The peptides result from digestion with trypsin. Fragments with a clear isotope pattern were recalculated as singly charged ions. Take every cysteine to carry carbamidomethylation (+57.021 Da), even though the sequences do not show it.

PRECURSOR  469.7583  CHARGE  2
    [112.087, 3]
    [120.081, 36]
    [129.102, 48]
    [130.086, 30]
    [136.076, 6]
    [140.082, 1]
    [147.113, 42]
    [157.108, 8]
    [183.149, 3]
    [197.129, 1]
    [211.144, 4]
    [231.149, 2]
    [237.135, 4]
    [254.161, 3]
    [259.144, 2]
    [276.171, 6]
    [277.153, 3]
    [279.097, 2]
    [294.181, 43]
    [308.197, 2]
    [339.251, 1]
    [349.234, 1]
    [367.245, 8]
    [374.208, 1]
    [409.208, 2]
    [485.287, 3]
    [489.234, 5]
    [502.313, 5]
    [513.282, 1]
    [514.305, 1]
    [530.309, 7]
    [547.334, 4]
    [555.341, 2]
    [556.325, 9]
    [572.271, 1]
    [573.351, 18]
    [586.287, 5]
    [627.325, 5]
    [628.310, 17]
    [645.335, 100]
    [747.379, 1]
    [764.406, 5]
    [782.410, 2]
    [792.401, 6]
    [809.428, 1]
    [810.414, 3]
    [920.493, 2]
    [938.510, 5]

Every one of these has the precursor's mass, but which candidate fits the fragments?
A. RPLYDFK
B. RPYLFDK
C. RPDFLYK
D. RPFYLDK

Result: A, RPLYDFK. b and y ions matched in the spectrum: 10 for A, 6 for B, 4 for C and 4 for D.

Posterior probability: 0.99
Annotation: 112.087 R-NH3 immonium | 120.081 F immonium | 129.102 y(1)-H2O | 130.086 y(1)-NH3 | 136.076 Y immonium | 147.113 y(1) | 183.149 internal PL-CO | 211.144 internal PL | 237.135 b(2)-NH3 | 254.161 b(2) | 276.171 y(2)-H2O | 277.153 y(2)-NH3 | 279.097 internal YD | 294.181 y(2) | 339.251 a(3) | 349.234 b(3)-H2O | 367.245 b(3) | 374.208 internal PLY | 409.208 y(3) | 489.234 internal PLYD | 502.313 a(4) | 513.282 b(4)-NH3 | 530.309 b(4) | 572.271 y(4) | 627.325 b(5)-H2O | 628.310 b(5)-NH3 | 645.335 b(5) | 764.406 a(6) | 782.410 y(6) | 792.401 b(6) | 938.510 precursor